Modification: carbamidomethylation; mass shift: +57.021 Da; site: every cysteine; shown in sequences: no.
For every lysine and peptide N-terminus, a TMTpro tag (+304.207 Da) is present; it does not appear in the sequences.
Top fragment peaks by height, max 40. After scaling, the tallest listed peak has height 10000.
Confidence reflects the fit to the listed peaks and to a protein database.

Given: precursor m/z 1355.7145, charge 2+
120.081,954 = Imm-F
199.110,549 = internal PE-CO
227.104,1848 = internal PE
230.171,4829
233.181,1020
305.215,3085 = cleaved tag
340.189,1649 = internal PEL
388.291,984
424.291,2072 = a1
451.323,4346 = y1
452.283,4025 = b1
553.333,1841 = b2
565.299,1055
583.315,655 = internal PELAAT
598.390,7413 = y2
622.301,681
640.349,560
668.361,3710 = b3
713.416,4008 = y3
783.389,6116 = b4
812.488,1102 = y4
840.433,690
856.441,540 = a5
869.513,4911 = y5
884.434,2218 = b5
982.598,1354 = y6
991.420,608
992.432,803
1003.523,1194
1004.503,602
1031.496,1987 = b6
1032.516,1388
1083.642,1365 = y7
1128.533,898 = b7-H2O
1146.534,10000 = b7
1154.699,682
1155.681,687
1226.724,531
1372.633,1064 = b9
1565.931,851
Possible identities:
1. FTDDTFDPELAATIGVDFK [high]
PTMs: only the fixed ones | Theoretical neutral mass: 2709.4035 Da | Precursor error: +4.1 ppm | Intensity explained: 80% | Cleavages seen: 15 of 18 | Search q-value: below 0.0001 | Source protein: Ras-related protein Rab-18 (Rab18, P35293) | Protein positions: 28-46 | Measured neutral mass: 2709.414 Da

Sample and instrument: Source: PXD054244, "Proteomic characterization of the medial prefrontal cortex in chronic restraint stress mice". Origin (species): Mus musculus. Sample details: material: medial prefrontal cortex. The proteins were cleaved with trypsin. Acquisition was done on Orbitrap Fusion Lumos.